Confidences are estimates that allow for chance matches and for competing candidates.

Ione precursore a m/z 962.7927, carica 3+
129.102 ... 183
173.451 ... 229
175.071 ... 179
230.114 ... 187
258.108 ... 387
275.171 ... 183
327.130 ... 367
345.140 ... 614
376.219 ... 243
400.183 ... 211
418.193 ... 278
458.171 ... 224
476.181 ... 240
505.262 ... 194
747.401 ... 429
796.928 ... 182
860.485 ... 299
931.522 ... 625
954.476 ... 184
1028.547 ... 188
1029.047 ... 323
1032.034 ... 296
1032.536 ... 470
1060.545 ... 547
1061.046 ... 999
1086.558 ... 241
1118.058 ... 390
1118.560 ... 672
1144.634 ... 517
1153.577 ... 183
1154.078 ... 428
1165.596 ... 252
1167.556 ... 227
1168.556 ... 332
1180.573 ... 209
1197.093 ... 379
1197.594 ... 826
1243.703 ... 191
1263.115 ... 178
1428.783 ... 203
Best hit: SSTSMSADGPM(+15.99)NLYNAVNVAINKETAGK
Certainty: confident, 99%
Modified residues: oxidation on M11; Formula: C119H196N34O45S2; Theoretical neutral mass: 2885.3535 Da; Share of listed intensity explained: 77%; Protein match: L-asparagine amidohydrolase (ansA, A0AA86AQI4); Position in protein: 139-166; Protein's organism: Sulfurospirillum multivorans; Observed mass: 2885.356 Da; Stretches of unproven order: T3-M5, P10-Y14, N15-A16, N18-V19, N22-K23, A26-K28
Interpreted peaks: 1061.046 [y20++ 13C], 1197.594 [y23++ 13C], 1118.560 [y21++ 13C], 931.522 [y9+], 345.140 [b4-H2O+], 1060.545 [y20++], 1144.634 [y11+], 1032.536 [y19++ 13C], 747.401 [y7+], 1154.078 [y22++ 13C], 1118.058 [y21++], 258.108 [b3-H2O+], 1197.093 [y23++], 1029.047 [y20-CH4SO++ 13C], 860.485 [y8+], 1032.034 [y19++], 376.219 [y4+], 476.181 [b5-H2O+], 1428.783 [y14+], 505.262 [y5+], 1243.703 [y12+], 1028.547 [y20-CH4SO++], 230.114 [internal TAG], 275.171 [y3+], 129.102 [y1-H2O+], 1153.577 [y22++], 175.071 [b2+]

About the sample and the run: The study's record names Sulfurospirillum multivorans and Sulfurospirillum cavolei NBRC 109482. Experimental condition: material: cells; extract: crude extract, short SDS gel cleanup. Protease for the digest: trypsin. The instrument in this experiment was Orbitrap Fusion; ions were fragmented by HCD.